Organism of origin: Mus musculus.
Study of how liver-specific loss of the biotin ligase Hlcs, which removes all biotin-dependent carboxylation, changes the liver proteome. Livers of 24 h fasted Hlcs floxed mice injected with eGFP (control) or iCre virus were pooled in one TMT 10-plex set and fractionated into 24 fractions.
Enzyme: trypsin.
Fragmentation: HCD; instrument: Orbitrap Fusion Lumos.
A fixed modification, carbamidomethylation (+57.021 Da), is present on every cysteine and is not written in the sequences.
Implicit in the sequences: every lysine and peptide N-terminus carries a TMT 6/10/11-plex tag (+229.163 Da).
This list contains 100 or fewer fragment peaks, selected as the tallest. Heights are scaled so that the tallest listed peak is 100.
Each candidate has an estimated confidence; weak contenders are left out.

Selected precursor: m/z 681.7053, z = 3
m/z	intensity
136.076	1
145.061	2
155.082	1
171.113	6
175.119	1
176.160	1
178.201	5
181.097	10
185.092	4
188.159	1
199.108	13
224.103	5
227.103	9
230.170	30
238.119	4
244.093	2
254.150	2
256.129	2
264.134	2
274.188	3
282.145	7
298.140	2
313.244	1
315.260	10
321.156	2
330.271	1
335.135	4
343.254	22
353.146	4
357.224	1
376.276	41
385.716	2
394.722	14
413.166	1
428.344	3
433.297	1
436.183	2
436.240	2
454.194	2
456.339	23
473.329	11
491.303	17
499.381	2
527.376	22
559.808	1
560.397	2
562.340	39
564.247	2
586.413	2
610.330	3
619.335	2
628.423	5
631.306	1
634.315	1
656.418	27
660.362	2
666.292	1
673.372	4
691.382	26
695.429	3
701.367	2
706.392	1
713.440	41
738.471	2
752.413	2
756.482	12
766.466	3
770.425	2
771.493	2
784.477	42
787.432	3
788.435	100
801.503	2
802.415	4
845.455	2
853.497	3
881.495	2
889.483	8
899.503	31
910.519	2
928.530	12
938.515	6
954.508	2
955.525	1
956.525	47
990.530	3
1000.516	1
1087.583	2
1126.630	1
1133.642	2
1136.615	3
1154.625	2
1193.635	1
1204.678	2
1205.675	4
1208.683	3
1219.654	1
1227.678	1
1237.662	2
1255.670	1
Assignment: IIAEGAN[Deamidated]GPTTPEADK
Estimated confidence: 0.99
Modifications: deamidation on N7
Error: +0.2 ppm
Cleavages seen: 15 of 15
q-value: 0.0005
Protein match: Glutamate dehydrogenase 1, mitochondrial (Glud1, P26443)
Species: Mus musculus
Measured neutral mass: 2042.094 Da
Explained peaks: 155.082: internal-GP, 171.113: internal-PT-CO, 181.097: internal-PT-H2O, 199.108: internal-PT, 227.103: internal-PE, 230.170: tag ion, 238.119: internal-GPT-H2O, 244.093: internal-GAN[Deamidated], 256.129: internal-GPT, 298.140: internal-PEA, 315.260: a1, 343.254: b1, 376.276: y1, 385.716: y5-H2O²⁺, 394.722: y5²⁺, 413.166: internal-PEAD, 428.344: a2, 436.240: y6-H2O²⁺, 456.339: b2, 491.303: y2, 499.381: a3, 527.376: b3, 562.340: y3, 628.423: a4, 656.418: b4, 673.372: y4-H2O, 691.382: y4, 695.429: b5-H2O, 713.440: b5, 756.482: a6, 766.466: b6-H2O, 770.425: y5-H2O, 784.477: b6, 788.435: y5, 881.495: b7-H2O, 889.483: y6, 899.503: b7, 928.530: a8, 938.515: b8-H2O, 956.525: b8, 990.530: y7, 1087.583: y8, 1126.630: a10, 1136.615: b10-H2O, 1154.625: b10, 1227.678: a11, 1237.662: b11-H2O, 1255.670: b11